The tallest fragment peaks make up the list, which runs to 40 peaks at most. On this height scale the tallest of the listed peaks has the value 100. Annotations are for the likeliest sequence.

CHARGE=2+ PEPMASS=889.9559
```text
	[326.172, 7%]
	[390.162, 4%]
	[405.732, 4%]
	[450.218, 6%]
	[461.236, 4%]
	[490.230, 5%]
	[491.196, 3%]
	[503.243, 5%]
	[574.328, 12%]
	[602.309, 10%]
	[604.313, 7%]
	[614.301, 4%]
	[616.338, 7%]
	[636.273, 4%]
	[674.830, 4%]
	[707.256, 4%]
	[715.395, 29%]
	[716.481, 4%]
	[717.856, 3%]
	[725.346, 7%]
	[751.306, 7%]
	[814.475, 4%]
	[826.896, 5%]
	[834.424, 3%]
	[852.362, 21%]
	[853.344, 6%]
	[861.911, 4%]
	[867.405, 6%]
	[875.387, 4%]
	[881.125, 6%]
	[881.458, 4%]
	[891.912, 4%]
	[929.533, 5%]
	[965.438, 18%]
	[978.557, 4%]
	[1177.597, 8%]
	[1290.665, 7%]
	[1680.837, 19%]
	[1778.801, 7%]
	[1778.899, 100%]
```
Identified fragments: 326.17 = b3, 390.16 = int(PEY), 450.22 = y4, 602.31 = b5, 636.27 = y6, 715.40 = b6, 751.31 = y7, 814.48 = b7, 852.36 = y8, 881.46 = prec-NH3 2+, 965.44 = y9, 1177.60 = y11, 1290.67 = y12, 1778.90 = prec
Leading candidate: VPEYLIVITDGESTDK
Reliability: very high
Next best: none close
Backbone bonds with an ion: 9 of 15
Protein match: VWFA domain-containing protein (A0A8C9XHF1)
Protein positions: 724-739
Observed mass: 1777.897 Da

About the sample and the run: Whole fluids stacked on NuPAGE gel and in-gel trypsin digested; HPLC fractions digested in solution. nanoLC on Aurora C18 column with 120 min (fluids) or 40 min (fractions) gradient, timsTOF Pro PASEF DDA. Digested with trypsin. The spectra were recorded on timsTOF Pro.